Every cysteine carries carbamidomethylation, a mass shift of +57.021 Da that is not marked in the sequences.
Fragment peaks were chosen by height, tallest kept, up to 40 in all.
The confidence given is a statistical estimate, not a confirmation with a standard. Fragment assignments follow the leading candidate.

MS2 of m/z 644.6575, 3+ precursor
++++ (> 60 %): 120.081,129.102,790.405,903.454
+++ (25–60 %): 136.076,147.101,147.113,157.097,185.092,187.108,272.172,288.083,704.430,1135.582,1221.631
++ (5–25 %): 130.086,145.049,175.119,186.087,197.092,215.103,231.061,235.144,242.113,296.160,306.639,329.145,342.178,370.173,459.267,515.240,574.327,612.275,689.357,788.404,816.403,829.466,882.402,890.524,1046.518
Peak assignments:
* 147.113 = y1 +K
* 574.327 = y5
* 689.357 = y6 +D
* 790.405 = y7 +T
* 1221.631 = y11
* 185.092 = b2 +PS
* 242.113 = b3 +G
* 370.173 = b4 +Q
* 612.275 = b6 +QN
* 882.402 = b9 +VGN
* 129.102 = y1-H2O
* 130.086 = y1-NH3
* 157.097 = a2
* 342.178 = a4
* 120.081 = immonium F
First choice: PSGQQNVGNFITDRPSSK - toss-up; else PSGQQNVGNFITDKPSSR - toss-up
Measured neutral mass: 1930.951 Da

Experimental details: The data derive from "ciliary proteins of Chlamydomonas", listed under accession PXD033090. Species: Chlamydomonas reinhardtii. Recorded for this sample: strain: 21gr (CC-1690, mt+); genotype: wild type; material: cilia. Protease: trypsin. Tandem mass spectra were obtained on Q Exactive HF by means of HCD fragmentation.